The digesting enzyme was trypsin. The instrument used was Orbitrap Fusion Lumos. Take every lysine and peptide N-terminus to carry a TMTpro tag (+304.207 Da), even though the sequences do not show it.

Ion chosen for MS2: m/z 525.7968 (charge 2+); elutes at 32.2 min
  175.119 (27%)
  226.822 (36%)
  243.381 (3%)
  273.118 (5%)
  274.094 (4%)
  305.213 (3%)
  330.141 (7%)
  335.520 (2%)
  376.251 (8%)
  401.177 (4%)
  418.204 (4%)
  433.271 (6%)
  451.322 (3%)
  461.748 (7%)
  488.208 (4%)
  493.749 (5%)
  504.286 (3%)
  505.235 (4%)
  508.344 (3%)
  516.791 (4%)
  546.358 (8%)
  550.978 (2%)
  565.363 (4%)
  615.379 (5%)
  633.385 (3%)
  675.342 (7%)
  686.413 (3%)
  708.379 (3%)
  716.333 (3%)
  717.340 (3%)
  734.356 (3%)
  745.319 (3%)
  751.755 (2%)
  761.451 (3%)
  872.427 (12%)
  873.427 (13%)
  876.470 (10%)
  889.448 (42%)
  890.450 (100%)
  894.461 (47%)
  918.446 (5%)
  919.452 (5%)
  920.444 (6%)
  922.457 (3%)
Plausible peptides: {"AGISAGDR": 0.50, "AGLSAGDR": 0.50}
Leucine and isoleucine cannot be told apart here.
Peak annotations under the best match: 175.119 y1; 418.204 y4; 505.235 y5; 675.342 y7; 376.251 b1; 433.271 b2; 546.358 b3; 633.385 b4; 761.451 b6; 876.470 b7; 273.118 y2-NH3; 330.141 y3-NH3; 401.177 y4-NH3; 488.208 y5-NH3; 615.379 b4-H2O; 686.413 b5-H2O; 516.791 prec-H2O 2+; 305.213 cleaved tag